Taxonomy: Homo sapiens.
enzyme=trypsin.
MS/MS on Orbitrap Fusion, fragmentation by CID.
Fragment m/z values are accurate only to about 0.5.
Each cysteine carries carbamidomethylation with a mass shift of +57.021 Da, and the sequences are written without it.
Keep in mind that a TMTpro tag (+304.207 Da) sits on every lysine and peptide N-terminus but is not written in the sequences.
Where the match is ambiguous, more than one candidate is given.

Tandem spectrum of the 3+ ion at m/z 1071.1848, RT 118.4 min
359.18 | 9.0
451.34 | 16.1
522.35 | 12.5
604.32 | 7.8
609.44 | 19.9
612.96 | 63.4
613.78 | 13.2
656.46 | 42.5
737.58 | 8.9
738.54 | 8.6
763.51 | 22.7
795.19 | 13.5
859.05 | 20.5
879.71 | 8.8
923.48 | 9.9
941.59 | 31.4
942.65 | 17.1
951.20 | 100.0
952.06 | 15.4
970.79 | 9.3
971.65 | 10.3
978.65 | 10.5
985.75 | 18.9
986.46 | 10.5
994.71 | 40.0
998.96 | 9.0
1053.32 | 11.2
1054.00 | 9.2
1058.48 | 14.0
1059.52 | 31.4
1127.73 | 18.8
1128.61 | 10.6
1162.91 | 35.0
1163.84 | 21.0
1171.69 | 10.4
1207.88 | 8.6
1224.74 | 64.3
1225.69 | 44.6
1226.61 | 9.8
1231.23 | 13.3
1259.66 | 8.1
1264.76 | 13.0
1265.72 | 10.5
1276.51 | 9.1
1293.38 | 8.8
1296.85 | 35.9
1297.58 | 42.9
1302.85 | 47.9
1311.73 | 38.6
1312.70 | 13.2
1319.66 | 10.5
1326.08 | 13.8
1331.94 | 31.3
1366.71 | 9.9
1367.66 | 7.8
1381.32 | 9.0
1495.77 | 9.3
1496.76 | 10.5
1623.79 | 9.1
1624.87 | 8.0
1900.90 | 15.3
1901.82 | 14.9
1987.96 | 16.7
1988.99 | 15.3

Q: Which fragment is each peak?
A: y(1) 451.34; y(2) 522.35; y(3) 609.44; y(9) 2+ 612.96; y(10) 2+ 656.46; y(4) 737.58; b(5) 763.51; y(12) 2+ 795.19; y(13) 2+ 859.05; y(14) 2+ 923.48; y(6) 941.59; y(6) isotope 942.65; b(14) 2+ 951.20; b(7) 978.65; b(15)-H2O 2+ 985.75; b(15) 2+ 994.71; y(16) 2+ 1059.52; y(8) 1127.73; y(8) isotope 1128.61; y(9) 1224.74; y(9) isotope 1225.69; b(21)-H2O 2+ 1293.38; y(10) 1311.73; y(10) isotope 1312.70; b(10) 1366.71; b(10) isotope 1367.66; b(23) 2+ 1381.32; b(11) 1495.77; b(11) isotope 1496.76; b(12) 1623.79; b(12) isotope 1624.87; b(14) 1900.90; b(14) isotope 1901.82; b(15) 1987.96; b(15) isotope 1988.99

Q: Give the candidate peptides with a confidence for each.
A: NASSVSQDSWEQNYSPGEGFQSAK
Est. probability: 0.99
Competing matches: none

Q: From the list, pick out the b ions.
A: b5, b7, b10, b11, b12, b14, b15 and b23.